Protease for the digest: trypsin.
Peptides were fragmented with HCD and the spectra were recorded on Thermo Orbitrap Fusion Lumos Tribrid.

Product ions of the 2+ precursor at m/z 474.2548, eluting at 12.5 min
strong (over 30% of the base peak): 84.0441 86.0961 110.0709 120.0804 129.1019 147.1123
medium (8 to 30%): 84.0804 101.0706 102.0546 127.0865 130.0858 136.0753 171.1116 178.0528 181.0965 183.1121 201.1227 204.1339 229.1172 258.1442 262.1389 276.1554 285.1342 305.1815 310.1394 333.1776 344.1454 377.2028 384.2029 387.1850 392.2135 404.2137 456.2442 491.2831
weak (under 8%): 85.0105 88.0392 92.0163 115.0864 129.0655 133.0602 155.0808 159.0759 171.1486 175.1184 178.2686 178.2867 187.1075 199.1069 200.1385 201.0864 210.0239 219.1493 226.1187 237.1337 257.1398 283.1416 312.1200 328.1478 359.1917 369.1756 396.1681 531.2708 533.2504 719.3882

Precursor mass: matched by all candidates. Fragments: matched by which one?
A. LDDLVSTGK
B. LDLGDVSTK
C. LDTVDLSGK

LDDLVSTGK (A). Series b and y, matched ions: 8 for A, 3 for B and 4 for C.

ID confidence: very strong
Fragment annotation: 84.0804: imm. K-NH3, 86.0961: imm. L/I, 88.0392: imm. D, 129.1019: y1-H2O, 130.0858: y1-NH3, 147.1123: y1, 187.1075: y2-NH3, 201.1227: a2, 204.1339: y2, 229.1172: b2, 305.1815: y3, 344.1454: b3, 392.2135: y4, 491.2831: y5, 719.3882: y7